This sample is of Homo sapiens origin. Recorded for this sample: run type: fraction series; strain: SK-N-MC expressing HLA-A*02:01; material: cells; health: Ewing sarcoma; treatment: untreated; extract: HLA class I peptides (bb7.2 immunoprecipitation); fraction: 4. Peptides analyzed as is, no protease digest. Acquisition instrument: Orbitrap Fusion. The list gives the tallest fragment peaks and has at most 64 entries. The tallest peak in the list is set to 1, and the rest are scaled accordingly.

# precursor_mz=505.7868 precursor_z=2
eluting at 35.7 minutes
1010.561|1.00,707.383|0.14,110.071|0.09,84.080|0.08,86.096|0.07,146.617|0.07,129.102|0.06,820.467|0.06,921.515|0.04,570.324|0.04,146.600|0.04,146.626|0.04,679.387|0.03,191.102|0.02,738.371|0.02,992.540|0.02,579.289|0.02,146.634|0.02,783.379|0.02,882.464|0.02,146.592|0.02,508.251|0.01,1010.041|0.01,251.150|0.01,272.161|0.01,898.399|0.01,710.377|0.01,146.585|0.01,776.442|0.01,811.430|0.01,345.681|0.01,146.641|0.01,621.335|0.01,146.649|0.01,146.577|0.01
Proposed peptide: KAADLAHITA (near certain, 98%)
Theoretical neutral mass: 1009.5556 Da | Error: +3.4 ppm | Share of listed intensity explained: 78% | Cleavages seen: 6 of 9 | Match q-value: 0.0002 | From protein: DNA replication factor Cdt1 (CDT1, Q9H211) | Position in protein: 525-534 | Taxon: Homo sapiens
Peaks accounted for: 84.080 K-NH3 immonium | 86.096 L/I immonium | 110.071 H immonium | 191.102 y2 | 345.681 b7-NH3^2 | 570.324 b6 | 679.387 a7 | 707.383 b7 | 811.430 y8 | 820.467 b8 | 882.464 y9 | 921.515 b9 | 1010.561 precursor